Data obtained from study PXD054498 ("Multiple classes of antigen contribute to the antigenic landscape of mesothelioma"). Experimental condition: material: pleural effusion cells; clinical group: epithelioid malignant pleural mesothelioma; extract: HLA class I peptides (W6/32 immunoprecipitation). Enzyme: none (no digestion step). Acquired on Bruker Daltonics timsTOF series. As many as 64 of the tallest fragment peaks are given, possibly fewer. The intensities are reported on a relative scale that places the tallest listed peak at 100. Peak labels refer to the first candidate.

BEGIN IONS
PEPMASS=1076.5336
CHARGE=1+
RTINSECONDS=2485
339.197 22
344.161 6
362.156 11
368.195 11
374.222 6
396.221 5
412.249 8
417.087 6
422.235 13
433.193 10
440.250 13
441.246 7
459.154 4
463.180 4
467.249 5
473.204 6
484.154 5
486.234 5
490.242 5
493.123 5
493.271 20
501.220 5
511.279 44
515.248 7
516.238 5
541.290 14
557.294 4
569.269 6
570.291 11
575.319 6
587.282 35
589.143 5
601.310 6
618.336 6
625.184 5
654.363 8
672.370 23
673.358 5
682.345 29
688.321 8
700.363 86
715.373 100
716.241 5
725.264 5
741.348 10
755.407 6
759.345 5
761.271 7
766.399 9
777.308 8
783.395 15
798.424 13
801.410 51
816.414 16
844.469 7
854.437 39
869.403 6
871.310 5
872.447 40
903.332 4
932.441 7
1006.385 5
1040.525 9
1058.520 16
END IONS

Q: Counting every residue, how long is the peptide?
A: A total of 9 residues.

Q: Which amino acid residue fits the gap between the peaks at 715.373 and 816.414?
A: With a residue mass of 101.048, threonine (T) matches the gap of 101.041.

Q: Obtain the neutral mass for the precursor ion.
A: A neutral mass of 1075.526 Da follows from (m/z − 1.00728) × 1.

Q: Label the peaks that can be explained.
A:
339.197: internal PQI
440.250: internal TPQI
441.246: internal TPQI M+1
511.279: internal PQITA
569.269: b5-18
587.282: b5
672.370: a6
700.363: b6
715.373: y6
783.395: b7-18
801.410: b7
816.414: y7
854.437: b8-18
872.447: b8
1058.520: precursor-18

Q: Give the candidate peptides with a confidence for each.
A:
1. PYTPQITAW, probability 99%

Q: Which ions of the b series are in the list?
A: b5, b6, b7 and b8.

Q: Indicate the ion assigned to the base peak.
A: Peak m/z 715.373 -> y6: the last 6 residues (PQITAW), charge 1+.

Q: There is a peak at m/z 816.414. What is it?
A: Peak m/z 816.414 -> y7: the last 7 residues (TPQITAW), charge 1+.